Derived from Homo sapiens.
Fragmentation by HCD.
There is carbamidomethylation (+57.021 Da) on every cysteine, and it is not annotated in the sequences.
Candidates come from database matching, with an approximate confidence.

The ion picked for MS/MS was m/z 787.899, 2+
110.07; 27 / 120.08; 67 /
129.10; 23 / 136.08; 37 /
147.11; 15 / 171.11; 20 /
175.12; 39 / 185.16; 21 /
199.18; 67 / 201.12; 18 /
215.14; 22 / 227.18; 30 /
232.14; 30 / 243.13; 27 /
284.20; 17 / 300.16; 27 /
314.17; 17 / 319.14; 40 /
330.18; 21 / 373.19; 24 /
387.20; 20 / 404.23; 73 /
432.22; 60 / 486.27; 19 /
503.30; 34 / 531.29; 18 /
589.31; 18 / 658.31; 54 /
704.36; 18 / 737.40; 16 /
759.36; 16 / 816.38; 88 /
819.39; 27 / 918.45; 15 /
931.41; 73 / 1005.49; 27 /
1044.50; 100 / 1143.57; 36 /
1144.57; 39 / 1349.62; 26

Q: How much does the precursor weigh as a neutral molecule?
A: 1573.783 Da, calculated as (m/z − 1.00728) × 2.

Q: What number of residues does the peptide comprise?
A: Residues: 16.

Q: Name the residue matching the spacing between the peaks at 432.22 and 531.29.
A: The distance between the peaks is 99.07, which fits the residue mass of valine (V), 99.07.

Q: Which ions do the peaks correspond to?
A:
120.08: imm. F
171.11: internal GL
175.12: y1
232.14: y2
319.14: b4
404.23: a5
432.22: b5
503.30: a6
531.29: b6
658.31: y6
759.36: y7
816.38: y8
931.41: y9
1044.50: y10
1143.57: b12
1144.57: b12 iso1

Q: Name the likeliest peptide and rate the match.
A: GGFGLVLDGTPEAEGR, high, 99%

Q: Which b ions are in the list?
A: b4, b5, b6 and b12.

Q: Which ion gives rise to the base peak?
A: m/z 1044.50: y10, the last 10 residues (LDGTPEAEGR), charge 1+.